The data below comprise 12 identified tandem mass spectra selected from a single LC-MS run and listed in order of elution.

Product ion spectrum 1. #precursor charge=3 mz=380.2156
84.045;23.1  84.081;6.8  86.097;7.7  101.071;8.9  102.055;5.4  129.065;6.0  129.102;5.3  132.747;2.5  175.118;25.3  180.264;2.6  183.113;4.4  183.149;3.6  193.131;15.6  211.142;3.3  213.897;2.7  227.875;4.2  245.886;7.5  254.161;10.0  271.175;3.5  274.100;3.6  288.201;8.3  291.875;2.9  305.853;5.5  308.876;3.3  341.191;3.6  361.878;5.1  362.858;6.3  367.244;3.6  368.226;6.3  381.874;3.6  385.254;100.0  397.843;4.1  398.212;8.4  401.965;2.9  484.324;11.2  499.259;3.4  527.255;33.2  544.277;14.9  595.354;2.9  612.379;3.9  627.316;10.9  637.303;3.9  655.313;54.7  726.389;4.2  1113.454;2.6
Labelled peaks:
* 84.045 = immonium E-H2O
* 86.097 = immonium L/I
* 101.071 = immonium Q
* 102.055 = immonium E
* 175.118 = y1+
* 183.149 = PI-CO internal
* 193.131 = y3++
* 211.142 = PI internal
* 254.161 = b2+
* 271.175 = y2-NH3+
* 274.100 = SGE internal
* 288.201 = y2+
* 341.191 = b3+
* 367.244 = y3-H2O+
* 368.226 = y3-NH3+
* 385.254 = y3+
* 398.212 = b4+
* 484.324 = y4+
* 499.259 = a5+
* 527.255 = b5+
* 595.354 = y5-NH3+
* 612.379 = y5+
* 627.316 = a6+
* 637.303 = b6-H2O+
* 655.313 = b6+
Leading candidate: RPSGEQVPIR
Reliability: very strong

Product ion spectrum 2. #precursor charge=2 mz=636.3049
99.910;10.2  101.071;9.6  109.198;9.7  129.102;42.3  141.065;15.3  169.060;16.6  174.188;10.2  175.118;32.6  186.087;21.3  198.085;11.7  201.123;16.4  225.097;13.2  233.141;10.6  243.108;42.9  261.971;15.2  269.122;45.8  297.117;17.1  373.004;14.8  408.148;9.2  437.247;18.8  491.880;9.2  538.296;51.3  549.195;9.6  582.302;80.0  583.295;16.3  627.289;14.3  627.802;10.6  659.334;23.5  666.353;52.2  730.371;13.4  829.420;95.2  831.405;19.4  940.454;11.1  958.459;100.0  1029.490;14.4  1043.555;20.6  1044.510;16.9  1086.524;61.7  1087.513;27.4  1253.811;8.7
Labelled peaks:
* 101.071 = immonium Q
* 169.060 = b2-NH3+
* 175.118 = y1+
* 186.087 = b2+
* 225.097 = b3-H2O+
* 243.108 = b3+
* 297.117 = b4-NH3+
* 437.247 = y3+
* 538.296 = y4+
* 666.353 = y5+
* 829.420 = y6+
* 940.454 = y7-H2O+
* 958.459 = y7+
* 1029.490 = y8+
* 1086.524 = y9+
Leading candidate: ANGAEYQTYVR
Reliability: very strong

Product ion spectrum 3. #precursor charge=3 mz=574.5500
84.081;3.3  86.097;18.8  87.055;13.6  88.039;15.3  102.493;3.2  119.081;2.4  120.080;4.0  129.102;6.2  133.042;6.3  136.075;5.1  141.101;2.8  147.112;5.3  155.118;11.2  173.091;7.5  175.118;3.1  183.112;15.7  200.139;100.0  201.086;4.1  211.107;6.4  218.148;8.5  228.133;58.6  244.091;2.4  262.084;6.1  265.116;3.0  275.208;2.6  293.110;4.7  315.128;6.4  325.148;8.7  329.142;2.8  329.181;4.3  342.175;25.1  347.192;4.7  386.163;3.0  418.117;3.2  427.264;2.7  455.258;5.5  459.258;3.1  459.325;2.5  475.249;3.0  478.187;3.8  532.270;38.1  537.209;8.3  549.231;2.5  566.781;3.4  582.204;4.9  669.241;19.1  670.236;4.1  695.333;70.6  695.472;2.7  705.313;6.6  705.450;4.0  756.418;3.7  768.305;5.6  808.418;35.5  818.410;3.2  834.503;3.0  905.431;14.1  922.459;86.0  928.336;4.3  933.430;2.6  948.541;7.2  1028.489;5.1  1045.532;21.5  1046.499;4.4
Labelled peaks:
* 120.080 = immonium F
* 133.042 = immonium C(cam)
* 175.118 = y1+
* 262.084 = b2+
* 537.209 = b4+
* 582.204 = y4+
* 669.241 = y5+
* 768.305 = y6+
* 928.336 = y7+
Leading candidate: TC[Carbamidomethyl]FQPC[Carbamidomethyl]C[Carbamidomethyl]VSSC[Carbamidomethyl]C[Carbamidomethyl]R
Reliability: strong
Further peaks fit a co-eluting peptide: NLNIYGQEAK, 2+, precursor 575.30. Ions: y1+ 147.112, y2+ 218.148, b2+ 228.133, b3+ 342.175, y3+ 347.192, b4+ 455.258, y4+ 475.249, y5+ 532.270, y6+ 695.333, y7+ 808.418, y8+ 922.459

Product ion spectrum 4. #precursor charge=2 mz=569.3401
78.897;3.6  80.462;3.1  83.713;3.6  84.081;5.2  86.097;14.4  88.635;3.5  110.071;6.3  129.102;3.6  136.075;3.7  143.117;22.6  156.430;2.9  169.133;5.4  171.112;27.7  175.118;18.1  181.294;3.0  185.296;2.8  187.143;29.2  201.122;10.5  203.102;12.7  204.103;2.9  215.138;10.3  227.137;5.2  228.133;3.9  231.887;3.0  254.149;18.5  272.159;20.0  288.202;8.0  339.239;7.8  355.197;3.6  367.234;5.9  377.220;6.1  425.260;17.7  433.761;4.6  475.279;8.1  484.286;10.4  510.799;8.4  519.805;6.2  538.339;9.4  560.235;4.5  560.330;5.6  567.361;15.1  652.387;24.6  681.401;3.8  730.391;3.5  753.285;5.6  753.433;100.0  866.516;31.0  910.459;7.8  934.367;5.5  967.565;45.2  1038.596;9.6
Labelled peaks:
* 86.097 = immonium L/I
* 110.071 = immonium H
* 143.117 = a2+
* 171.112 = b2+
* 175.118 = y1+
* 187.143 = TI-CO internal
* 215.138 = TI internal
* 228.133 = NI internal
* 254.149 = b3-H2O+
* 272.159 = b3+
* 288.202 = y2+
* 367.234 = b4-H2O+
* 377.220 = y6++
* 425.260 = y3+
* 433.761 = y7++
* 475.279 = y8-H2O++
* 484.286 = y8++
* 510.799 = y9-H2O++
* 519.805 = y9++
* 538.339 = y4+
* 560.330 = precursor-H2O++
* 652.387 = y5+
* 753.433 = y6+
* 866.516 = y7+
* 967.565 = y8+
* 1038.596 = y9+
Leading candidate: VATITNIHLR
Reliability: very strong

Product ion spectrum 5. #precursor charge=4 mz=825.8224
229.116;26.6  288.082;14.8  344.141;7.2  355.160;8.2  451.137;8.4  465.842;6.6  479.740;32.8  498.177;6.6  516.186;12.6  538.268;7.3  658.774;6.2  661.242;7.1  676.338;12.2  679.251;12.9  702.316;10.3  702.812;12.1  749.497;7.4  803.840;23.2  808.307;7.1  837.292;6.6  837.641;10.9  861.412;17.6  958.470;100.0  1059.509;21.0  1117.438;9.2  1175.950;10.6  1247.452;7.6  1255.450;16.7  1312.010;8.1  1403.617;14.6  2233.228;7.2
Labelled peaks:
* 229.116 = b2+
* 288.082 = DDG internal
* 344.141 = b3+
* 479.740 = y8++
* 498.177 = b5-H2O+
* 516.186 = b5+
* 661.242 = b6-H2O+
* 676.338 = y5+
* 679.251 = b6+
* 702.316 = y12++
* 702.812 = y12++ isotope
* 861.412 = y7+
* 958.470 = y8+
* 1059.509 = y9+
* 1117.438 = y19++
* 1403.617 = y12+
Leading candidate: LDDGDYLC[Carbamidomethyl]DDGC[Carbamidomethyl]HNSC[Carbamidomethyl]PSC[Carbamidomethyl]TPGQTQHYK
Reliability: strong

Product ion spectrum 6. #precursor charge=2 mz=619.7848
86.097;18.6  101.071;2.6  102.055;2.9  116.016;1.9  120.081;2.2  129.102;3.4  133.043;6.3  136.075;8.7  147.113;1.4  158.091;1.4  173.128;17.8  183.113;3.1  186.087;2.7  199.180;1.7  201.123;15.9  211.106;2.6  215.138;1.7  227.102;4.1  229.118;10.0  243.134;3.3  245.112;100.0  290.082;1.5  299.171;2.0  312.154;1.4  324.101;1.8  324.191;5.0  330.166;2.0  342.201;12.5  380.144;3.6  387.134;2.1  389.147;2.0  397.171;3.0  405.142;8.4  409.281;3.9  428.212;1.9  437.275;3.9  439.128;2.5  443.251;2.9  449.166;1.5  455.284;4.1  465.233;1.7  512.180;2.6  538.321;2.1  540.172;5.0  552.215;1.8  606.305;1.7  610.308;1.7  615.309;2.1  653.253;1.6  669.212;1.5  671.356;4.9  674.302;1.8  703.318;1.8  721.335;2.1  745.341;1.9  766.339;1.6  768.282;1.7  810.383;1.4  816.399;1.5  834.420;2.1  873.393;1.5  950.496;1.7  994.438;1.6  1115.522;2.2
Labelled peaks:
* 86.097 = immonium L/I
* 102.055 = a1+
* 133.043 = immonium C(cam)
* 136.075 = immonium Y
* 201.123 = a2+
* 211.106 = b2-H2O+
* 215.138 = IT internal
* 227.102 = y2-H2O+
* 229.118 = b2+
* 245.112 = y2+
* 312.154 = ITD-H2O internal
* 324.101 = YC[Carbamidomethyl] internal
* 324.191 = b3-H2O+
* 330.166 = ITD internal
* 342.201 = b3+
* 380.144 = TDY internal
* 387.134 = y3-H2O+
* 405.142 = y3+
* 437.275 = b4-H2O+
* 439.128 = DYC[Carbamidomethyl] internal
* 443.251 = LITD internal
* 455.284 = b4+
* 538.321 = b5-H2O+
* 540.172 = TDYC[Carbamidomethyl] internal
* 671.356 = b6+
* 834.420 = b7+
Leading candidate: EVLITDYC[Carbamidomethyl]PE
Reliability: very strong

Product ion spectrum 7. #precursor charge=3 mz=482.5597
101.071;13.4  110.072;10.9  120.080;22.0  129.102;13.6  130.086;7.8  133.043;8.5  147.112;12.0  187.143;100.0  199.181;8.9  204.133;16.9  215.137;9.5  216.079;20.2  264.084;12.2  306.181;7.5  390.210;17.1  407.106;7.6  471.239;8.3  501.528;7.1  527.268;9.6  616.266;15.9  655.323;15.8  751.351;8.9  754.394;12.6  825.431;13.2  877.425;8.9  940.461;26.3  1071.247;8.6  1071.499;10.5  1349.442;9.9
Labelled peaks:
* 101.071 = immonium Q
* 110.072 = immonium H
* 129.102 = y1-H2O+
* 130.086 = y1-NH3+
* 133.043 = immonium C(cam)
* 147.112 = y1+
* 187.143 = a2+
* 204.133 = y2+
* 215.137 = b2+
* 390.210 = y3+
* 407.106 = C[Carbamidomethyl]MD internal
* 527.268 = y4+
* 616.266 = y10++
* 655.323 = y5+
* 754.394 = y6+
* 825.431 = y7+
* 940.461 = y8+
* 1071.499 = y9+
Leading candidate: TLC[Carbamidomethyl]MDAVQHWGK
Reliability: very strong

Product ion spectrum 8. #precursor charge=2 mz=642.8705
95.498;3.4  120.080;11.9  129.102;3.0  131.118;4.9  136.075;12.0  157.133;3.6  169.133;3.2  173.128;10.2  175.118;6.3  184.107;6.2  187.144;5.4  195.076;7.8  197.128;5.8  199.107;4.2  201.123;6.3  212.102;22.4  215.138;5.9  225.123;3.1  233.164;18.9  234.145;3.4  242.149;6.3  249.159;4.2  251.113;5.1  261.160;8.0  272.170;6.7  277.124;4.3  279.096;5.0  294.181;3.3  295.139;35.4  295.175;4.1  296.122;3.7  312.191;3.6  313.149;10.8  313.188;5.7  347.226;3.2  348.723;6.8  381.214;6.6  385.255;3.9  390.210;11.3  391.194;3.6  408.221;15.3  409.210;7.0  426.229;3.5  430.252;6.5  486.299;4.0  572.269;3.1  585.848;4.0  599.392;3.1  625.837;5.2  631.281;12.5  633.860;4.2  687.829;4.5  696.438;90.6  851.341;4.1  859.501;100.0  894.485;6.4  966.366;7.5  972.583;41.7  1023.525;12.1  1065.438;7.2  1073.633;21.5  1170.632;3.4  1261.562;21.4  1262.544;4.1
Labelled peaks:
* 136.075 = immonium Y
* 175.118 = y1+
* 184.107 = a2+
* 187.144 = TI-CO internal
* 195.076 = b2-NH3+
* 197.128 = TI-H2O internal
* 199.107 = PT internal
* 212.102 = b2+
* 215.138 = TI internal
* 272.170 = y2+
* 294.181 = PTI-H2O internal
* 295.139 = b3-H2O+
* 296.122 = b3-NH3+
* 312.191 = PTI internal
* 313.149 = b3+
* 348.723 = y6++
* 385.255 = y3+
* 408.221 = b4-H2O+
* 409.210 = b4-NH3+
* 426.229 = b4+
* 430.252 = y7++
* 486.299 = y4+
* 572.269 = b5-NH3+
* 585.848 = y10++
* 599.392 = y5+
* 633.860 = precursor-H2O++
* 696.438 = y6+
* 859.501 = y7+
* 972.583 = y8+
* 1073.633 = y9+
Leading candidate: NPTIYPLTLPR
Reliability: very strong

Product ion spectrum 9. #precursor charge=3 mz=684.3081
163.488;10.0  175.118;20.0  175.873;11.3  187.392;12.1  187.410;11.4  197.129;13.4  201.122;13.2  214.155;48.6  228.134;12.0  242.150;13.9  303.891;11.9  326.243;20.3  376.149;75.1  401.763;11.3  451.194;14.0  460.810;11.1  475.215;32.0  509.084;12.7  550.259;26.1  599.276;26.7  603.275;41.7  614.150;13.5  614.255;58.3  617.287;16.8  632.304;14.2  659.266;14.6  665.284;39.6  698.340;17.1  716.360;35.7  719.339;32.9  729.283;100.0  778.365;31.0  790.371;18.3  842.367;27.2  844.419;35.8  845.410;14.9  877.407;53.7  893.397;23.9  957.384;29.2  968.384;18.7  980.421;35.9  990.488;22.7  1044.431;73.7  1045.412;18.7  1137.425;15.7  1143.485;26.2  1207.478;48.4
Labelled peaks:
* 175.118 = y1+
* 214.155 = a2+
* 228.134 = VQ internal
* 242.150 = b2+
* 376.149 = PYD internal
* 451.194 = y3+
* 475.215 = PYDV internal
* 550.259 = y4-CH4SO+
* 599.276 = b5-H2O+
* 603.275 = PYDVQ internal
* 614.255 = y4+
* 617.287 = b5+
* 659.266 = y10-H2O++
* 665.284 = y5-CH4SO+
* 698.340 = b6-H2O+
* 716.360 = b6+
* 729.283 = y5+
* 778.365 = y6-CH4SO+
* 842.367 = y6+
* 844.419 = b7+
* 893.397 = y7-CH4SO+
* 957.384 = y7+
* 980.421 = y8-CH4SO+
* 1044.431 = y8+
* 1143.485 = y9-CH4SO+
* 1207.478 = y9+
Leading candidate: QIPYDVQYSDIDYM[Oxidation]ER
Reliability: very strong

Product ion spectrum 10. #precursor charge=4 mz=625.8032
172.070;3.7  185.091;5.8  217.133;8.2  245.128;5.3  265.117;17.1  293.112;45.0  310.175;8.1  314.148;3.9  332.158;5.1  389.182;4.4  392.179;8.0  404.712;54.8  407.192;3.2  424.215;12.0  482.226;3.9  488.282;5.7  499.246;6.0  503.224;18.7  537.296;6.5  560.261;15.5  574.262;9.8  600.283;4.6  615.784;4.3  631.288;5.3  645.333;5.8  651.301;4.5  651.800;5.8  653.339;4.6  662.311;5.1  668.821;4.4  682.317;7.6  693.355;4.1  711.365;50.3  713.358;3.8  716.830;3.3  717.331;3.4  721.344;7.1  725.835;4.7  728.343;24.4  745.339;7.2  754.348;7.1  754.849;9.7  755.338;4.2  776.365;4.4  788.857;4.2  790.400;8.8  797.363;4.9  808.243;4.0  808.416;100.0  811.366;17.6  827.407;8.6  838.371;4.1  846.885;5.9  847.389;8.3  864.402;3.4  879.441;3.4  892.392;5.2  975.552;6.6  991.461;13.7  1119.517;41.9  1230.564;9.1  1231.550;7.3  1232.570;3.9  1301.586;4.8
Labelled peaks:
* 172.070 = GN internal
* 185.091 = PS internal
* 217.133 = PF-CO internal
* 245.128 = PF internal
* 265.117 = a2+
* 293.112 = b2+
* 310.175 = y2+
* 314.148 = PFS-H2O internal
* 332.158 = PFS internal
* 389.182 = PFSG internal
* 392.179 = b3+
* 404.712 = y7++
* 407.192 = y3-NH3+
* 424.215 = y3+
* 499.246 = PSSLN internal
* 503.224 = PFSGN internal
* 537.296 = y4+
* 560.261 = b9++
* 574.262 = PFSGNA internal
* 600.283 = b10-NH3++
* 662.311 = PSSLNY internal
* 682.317 = b11++
* 693.355 = y6-H2O+
* 711.365 = y6+
* 716.830 = b12-H2O++
* 717.331 = b12-NH3++
* 725.835 = b12++
* 728.343 = PHEHVQ internal
* 745.339 = b13-H2O++
* 754.348 = b13++
* 754.849 = b13++ isotope
* 755.338 = b6+
* 790.400 = y7-H2O+
* 808.416 = y7+
* 811.366 = b14++
* 838.371 = b15-NH3++
* 846.885 = b15++
* 847.389 = b15++ isotope
* 879.441 = y8+
* 892.392 = b7+
* 991.461 = b8+
* 1119.517 = b9+
Leading candidate: YEVPHEHVQPFSGNAPSSLNYK
Reliability: very strong

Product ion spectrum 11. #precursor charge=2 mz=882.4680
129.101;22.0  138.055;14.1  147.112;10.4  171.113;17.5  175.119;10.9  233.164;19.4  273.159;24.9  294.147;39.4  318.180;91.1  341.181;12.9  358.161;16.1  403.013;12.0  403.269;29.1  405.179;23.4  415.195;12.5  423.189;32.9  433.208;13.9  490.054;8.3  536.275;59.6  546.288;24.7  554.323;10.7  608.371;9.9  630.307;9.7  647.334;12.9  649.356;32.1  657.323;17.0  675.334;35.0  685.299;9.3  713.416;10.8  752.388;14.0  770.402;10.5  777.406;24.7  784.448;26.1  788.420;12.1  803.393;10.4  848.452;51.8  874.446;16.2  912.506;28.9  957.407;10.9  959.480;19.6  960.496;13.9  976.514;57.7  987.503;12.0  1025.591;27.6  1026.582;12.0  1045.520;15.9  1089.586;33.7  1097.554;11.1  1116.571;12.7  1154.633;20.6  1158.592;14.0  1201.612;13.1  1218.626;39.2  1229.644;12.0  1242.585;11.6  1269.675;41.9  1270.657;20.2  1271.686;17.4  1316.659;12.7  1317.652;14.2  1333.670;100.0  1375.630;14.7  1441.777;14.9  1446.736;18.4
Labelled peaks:
* 129.101 = y1-H2O+
* 147.112 = y1+
* 171.113 = b2+
* 294.147 = y2+
* 318.180 = b3+
* 358.161 = IDE internal
* 405.179 = y3-H2O+
* 423.189 = y3+
* 433.208 = GFID internal
* 536.275 = y4+
* 546.288 = b5+
* 647.334 = a6+
* 649.356 = y5+
* 657.323 = b6-H2O+
* 675.334 = b6+
* 713.416 = y6-CH4SO+
* 770.402 = b7-H2O+
* 777.406 = y6+
* 784.448 = y7-CH4SO+
* 788.420 = b7+
* 848.452 = y7+
* 912.506 = y8-CH4SO+
* 959.480 = y8-NH3+
* 976.514 = y8+
* 987.503 = b9+
* 1025.591 = y9-CH4SO+
* 1089.586 = y9+
* 1097.554 = b10-H2O+
* 1154.633 = y10-CH4SO+
* 1201.612 = y10-NH3+
* 1218.626 = y10+
* 1316.659 = y11-NH3+
* 1317.652 = y11-NH3+ isotope
* 1333.670 = y11+
* 1446.736 = y12+
Leading candidate: IGFIDELQAQILEM[Oxidation]K
Reliability: very strong

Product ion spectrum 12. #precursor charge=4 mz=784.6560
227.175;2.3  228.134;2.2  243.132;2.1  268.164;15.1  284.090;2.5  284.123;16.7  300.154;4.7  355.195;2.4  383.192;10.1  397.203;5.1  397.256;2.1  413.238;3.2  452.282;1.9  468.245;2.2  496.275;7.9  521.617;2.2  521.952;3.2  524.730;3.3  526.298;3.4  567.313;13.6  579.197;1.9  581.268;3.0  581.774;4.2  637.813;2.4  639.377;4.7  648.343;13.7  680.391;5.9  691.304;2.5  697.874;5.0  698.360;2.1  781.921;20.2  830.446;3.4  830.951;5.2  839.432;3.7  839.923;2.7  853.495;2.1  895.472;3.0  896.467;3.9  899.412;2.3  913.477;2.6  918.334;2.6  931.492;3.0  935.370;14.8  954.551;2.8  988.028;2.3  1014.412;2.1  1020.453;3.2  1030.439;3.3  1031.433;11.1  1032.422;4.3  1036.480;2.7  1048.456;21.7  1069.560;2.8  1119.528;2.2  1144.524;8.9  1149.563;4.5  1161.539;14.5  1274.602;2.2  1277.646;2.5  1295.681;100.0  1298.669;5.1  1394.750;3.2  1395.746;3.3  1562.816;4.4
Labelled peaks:
* 227.175 = II internal
* 228.134 = b2+
* 243.132 = IE internal
* 268.164 = PAV internal
* 284.123 = DPA internal
* 300.154 = AID internal
* 383.192 = DPAV internal
* 397.256 = y3+
* 413.238 = IAID internal
* 521.617 = y14+++
* 521.952 = y14+++ isotope
* 526.298 = y4+
* 639.377 = y5+
* 648.343 = y11++
* 691.304 = b6+
* 697.874 = y12++
* 781.921 = y14++
* 839.432 = y15++
* 918.334 = b8-NH3+
* 931.492 = y17++
* 935.370 = b8+
* 954.551 = y8+
* 988.028 = y18++
* 1020.453 = a9+
* 1030.439 = b9-H2O+
* 1031.433 = b9-NH3+
* 1048.456 = b9+
* 1144.524 = b10-NH3+
* 1161.539 = b10+
* 1274.602 = b11+
* 1295.681 = y11+
* 1394.750 = y12+
* 1395.746 = y12+ isotope
* 1562.816 = y14+
Leading candidate: LNENGYEDIIIAIDPAVPEDTTIIEHIK
Reliability: very strong

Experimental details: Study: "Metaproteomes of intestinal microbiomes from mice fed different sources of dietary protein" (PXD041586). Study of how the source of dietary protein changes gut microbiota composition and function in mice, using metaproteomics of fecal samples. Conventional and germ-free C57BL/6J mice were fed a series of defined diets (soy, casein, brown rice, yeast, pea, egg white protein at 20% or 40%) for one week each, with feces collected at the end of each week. Conditions of this sample: strain: C57BL/6J; material: feces; treatment: 20% casein protein diet. Proteolysis: trypsin. Instrument: Q Exactive HF; fragmentation: HCD.